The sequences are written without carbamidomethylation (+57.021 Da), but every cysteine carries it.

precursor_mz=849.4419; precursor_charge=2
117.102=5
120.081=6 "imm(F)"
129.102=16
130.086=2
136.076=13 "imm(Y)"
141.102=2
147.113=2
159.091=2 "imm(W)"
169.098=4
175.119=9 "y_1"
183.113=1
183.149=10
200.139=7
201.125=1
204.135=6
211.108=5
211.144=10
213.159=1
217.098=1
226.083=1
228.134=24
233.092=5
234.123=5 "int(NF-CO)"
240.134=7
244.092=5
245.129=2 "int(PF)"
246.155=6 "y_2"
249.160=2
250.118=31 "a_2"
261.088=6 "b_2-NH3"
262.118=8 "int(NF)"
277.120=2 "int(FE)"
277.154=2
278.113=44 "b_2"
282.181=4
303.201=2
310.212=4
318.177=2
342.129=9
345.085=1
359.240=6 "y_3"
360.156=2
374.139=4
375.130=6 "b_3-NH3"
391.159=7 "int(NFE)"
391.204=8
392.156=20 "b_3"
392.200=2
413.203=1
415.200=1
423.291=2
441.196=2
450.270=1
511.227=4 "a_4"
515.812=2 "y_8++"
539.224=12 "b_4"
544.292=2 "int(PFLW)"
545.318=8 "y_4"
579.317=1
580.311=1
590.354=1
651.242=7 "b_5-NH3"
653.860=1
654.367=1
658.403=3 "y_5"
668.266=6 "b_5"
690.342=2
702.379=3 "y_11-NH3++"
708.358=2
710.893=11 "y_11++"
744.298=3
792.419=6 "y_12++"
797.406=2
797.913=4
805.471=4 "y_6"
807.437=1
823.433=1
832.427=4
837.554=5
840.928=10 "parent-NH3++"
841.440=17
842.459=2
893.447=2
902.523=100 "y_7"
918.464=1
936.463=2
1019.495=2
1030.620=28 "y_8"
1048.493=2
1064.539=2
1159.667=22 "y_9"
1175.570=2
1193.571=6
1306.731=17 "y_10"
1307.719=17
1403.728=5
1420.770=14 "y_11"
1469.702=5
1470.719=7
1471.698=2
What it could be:
1) NYNFEKPFLWLAR | confident, 99%
Modifications: none; Molecular formula: C83H116N20O19; Error: -2.0 ppm; Protein match: GTP-binding nuclear protein Ran (RAN, P62826); Location: 154-166; Taxon: Homo sapiens; Residues whose order the peaks leave open: none

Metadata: Source organism: Homo sapiens. The method of fragmentation was HCD.